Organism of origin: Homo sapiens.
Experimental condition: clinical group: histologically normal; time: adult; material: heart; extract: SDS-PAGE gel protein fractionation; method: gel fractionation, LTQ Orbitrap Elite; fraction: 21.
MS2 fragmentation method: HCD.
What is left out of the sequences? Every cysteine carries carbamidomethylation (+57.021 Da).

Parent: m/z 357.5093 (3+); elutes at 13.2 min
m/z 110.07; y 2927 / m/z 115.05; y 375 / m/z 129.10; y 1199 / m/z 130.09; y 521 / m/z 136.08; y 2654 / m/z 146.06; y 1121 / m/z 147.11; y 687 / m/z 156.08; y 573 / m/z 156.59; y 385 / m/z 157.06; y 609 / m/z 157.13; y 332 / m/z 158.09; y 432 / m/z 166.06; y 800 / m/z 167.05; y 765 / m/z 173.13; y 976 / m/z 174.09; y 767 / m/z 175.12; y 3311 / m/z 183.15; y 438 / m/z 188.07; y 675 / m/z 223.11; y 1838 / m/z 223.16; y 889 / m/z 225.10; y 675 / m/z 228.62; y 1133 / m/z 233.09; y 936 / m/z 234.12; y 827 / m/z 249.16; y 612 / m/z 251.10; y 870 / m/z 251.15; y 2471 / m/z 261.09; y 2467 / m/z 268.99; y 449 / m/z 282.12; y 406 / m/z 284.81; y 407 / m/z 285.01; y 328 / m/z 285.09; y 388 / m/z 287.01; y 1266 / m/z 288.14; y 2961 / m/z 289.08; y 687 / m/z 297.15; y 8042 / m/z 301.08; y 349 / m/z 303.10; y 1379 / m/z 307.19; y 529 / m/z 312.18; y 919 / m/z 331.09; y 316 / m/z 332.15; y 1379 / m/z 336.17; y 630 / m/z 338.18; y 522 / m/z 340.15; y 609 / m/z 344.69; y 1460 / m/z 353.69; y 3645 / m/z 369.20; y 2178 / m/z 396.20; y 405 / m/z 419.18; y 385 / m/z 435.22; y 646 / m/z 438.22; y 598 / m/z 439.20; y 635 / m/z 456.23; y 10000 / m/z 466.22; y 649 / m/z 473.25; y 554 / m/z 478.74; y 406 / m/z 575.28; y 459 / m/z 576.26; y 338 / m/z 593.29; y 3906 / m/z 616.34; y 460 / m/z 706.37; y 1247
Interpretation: NSYLHSGHR - near certain, 99%
Formula: C45H67N17O14; Explained intensity: 71%; Cleavages seen: 8 of 8; From protein: Cytochrome c oxidase subunit 6A2, mitochondrial (COX6A2, Q02221); Species: Homo sapiens
Assigned peaks: [(110.07, "imm(H)"), (136.08, "imm(Y)"), (156.59, "y2^2"), (158.09, "y1-NH3"), (174.09, "a2"), (175.12, "y1"), (223.11, "internal SY-CO"), (223.16, "internal LH-CO"), (225.10, "internal HS"), (228.62, "y4^2"), (233.09, "internal SY-H2O"), (251.10, "internal SY"), (251.15, "internal LH"), (282.12, "internal HSG"), (288.14, "y5-H2O^2"), (297.15, "y5^2"), (312.18, "y2"), (338.18, "internal LHS"), (344.69, "y6-H2O^2"), (353.69, "y6^2"), (369.20, "y3"), (419.18, "internal HSGH"), (435.22, "y7^2"), (438.22, "y4-H2O"), (439.20, "y4-NH3"), (456.23, "y4"), (478.74, "y8^2"), (575.28, "y5-H2O"), (576.26, "y5-NH3"), (593.29, "y5"), (706.37, "y6")]